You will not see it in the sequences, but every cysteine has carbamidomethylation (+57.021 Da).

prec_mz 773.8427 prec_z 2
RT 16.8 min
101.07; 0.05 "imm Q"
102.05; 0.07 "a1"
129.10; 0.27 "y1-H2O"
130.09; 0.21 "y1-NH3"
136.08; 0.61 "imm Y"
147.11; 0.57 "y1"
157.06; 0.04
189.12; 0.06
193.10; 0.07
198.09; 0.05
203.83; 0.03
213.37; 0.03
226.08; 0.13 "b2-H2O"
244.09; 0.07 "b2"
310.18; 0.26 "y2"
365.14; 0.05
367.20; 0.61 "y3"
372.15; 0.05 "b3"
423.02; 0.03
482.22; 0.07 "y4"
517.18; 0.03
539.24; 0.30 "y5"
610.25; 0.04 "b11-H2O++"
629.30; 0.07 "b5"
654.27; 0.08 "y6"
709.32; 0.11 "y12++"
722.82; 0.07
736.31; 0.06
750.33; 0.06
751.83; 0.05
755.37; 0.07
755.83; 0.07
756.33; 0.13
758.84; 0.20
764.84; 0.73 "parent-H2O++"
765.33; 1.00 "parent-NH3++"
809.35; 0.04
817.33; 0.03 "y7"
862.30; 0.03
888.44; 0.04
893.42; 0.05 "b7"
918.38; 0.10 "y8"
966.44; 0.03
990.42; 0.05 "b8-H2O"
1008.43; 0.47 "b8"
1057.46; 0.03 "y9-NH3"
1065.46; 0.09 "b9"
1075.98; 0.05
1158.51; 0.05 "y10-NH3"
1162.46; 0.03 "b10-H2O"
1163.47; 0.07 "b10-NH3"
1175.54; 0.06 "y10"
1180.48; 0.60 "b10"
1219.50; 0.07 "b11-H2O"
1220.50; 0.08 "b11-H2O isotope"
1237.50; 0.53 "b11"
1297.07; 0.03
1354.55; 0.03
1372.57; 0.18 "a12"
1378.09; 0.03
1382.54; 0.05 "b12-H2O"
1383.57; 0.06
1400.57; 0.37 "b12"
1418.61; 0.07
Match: [+42.0106]-SNQTRTYDGDGYK (very strong, 99%)
Mods: acetylation on the N-terminus; Monoisotopic mass: 1545.6696 Da; Mass error: +0.8 ppm; Protein: Diphosphoinositol polyphosphate phosphohydrolase 1 (NUDT3, O95989); Position in protein: 6-18; Observed mass: 1545.671 Da

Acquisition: The biological source of the sample is Homo sapiens. Digestion protease: trypsin. Fragmentation = HCD.